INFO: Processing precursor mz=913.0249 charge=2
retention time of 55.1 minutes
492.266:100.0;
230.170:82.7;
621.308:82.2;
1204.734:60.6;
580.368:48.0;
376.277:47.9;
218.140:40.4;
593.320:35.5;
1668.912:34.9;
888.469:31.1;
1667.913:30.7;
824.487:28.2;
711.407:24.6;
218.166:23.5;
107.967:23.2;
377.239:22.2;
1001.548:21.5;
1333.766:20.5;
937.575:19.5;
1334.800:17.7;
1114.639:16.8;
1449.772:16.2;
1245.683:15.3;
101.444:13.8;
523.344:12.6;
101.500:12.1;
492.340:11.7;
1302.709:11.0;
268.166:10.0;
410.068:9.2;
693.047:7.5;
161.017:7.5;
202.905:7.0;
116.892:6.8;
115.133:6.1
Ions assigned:
ion	m/z
y_1 +K(tmt)	376.277
y_2 +F	523.344
y_3 +G	580.368
y_4 +M	711.407
y_5 +L	824.487
y_6 +I	937.575
y_9 +PGL	1204.734
y_10 +E	1333.766
b_1 +(tmt)-F	377.239
b_2 +D	492.266
b_3 +E	621.308
b_6 +PGL	888.469
b_7 +I	1001.548
b_8 +L	1114.639
b_9 +M	1245.683
b_10 +G	1302.709
b_11 +F	1449.772
a_3	593.320
internal-PGL	268.166
tag ion	230.170
Suggested sequence: (tmt)-FDEPGLILMGFK(tmt)
Confidence: 0.99
PTMs: a TMT 6/10/11-plex tag on the N-terminus and a TMT 6/10/11-plex tag on K12
Molecular formula: C81[13C]8H139N15[15N]2O21S
Calculated monoisotopic mass: 1824.0261 Da
Intensity explained: 74%
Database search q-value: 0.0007
Residues the ladder does not order: P4-L6

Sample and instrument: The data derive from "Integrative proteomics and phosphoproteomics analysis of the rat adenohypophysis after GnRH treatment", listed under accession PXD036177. The material is from Rattus norvegicus. The digest was prepared with trypsin. Mass spectrometer: Q Exactive HF. Fragmentation method: HCD.